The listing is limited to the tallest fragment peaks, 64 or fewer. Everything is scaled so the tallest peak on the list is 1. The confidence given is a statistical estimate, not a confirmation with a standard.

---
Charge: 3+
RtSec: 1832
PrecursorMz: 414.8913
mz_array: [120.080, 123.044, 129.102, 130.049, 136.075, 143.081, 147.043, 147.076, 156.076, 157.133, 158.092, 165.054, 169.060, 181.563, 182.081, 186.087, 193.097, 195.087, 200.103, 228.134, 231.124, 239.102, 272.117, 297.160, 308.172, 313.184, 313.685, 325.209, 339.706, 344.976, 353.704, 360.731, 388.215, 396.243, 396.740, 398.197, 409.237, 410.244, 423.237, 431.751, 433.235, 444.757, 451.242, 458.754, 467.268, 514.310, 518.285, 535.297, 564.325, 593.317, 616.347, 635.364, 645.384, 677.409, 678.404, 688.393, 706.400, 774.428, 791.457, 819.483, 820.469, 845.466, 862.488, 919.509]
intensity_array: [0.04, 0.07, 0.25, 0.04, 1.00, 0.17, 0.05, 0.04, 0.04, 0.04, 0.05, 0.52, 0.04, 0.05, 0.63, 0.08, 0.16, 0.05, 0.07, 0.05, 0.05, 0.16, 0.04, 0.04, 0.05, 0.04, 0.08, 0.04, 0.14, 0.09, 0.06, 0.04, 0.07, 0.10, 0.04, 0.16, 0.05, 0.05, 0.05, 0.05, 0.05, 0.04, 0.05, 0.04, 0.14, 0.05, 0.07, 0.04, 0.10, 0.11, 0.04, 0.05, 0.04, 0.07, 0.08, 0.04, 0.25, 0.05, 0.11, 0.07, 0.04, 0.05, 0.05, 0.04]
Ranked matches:
1. AAGAKHGLINAGY [99%]
Formula: C55H87N17O16; Mass error: +0.3 ppm; Intensity explained: 50%; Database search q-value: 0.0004
Assignments: y1 (182.081); y2 (239.102); b2 (143.081); b3 (200.103); b7 (593.317); b7^2 (297.160); b8 (706.400); b8^2 (353.704); b9 (819.483); b9^2 (410.244); b10^2 (467.268); b6-18 (518.285); b8-18 (688.393); b10-17^2 (458.754); a8 (678.404); int NA-28 (158.092); int NA (186.087); int HG (195.087); int IN (228.134); int HGL (308.172); Imm-Y (136.075)

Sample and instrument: Species: Homo sapiens. Proteins were cut into peptides with chymotrypsin. Instrument: Orbitrap Eclipse, HCD.